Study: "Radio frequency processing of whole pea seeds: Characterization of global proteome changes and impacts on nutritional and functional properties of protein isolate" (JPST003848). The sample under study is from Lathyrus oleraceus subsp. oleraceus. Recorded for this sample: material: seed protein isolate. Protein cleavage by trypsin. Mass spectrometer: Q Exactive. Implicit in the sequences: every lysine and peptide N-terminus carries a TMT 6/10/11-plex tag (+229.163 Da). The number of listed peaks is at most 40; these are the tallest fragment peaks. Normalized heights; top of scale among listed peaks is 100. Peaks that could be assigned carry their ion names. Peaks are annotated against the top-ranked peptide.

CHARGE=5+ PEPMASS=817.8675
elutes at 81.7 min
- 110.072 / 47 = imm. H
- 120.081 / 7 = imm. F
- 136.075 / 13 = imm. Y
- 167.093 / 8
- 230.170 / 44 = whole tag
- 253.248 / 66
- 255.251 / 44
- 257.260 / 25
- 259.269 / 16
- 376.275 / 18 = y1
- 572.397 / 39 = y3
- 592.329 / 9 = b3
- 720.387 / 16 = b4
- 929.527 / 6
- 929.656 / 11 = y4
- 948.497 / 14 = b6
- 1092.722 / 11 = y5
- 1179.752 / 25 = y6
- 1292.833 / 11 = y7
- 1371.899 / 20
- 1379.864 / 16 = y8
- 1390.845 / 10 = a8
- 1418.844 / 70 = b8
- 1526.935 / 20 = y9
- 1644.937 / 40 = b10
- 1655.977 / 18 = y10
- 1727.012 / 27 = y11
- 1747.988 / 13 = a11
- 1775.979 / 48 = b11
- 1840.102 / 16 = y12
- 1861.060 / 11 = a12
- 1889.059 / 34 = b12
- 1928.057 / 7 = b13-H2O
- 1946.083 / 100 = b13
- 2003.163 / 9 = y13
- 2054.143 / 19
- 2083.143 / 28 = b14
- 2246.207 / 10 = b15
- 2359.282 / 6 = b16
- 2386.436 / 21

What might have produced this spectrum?
TFNQVEIKPEMIGHYLAEFSISYKPVK 99%

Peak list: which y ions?
y1, y3, y4, y5, y6, y7, y8, y9, y10, y11, y12 and y13.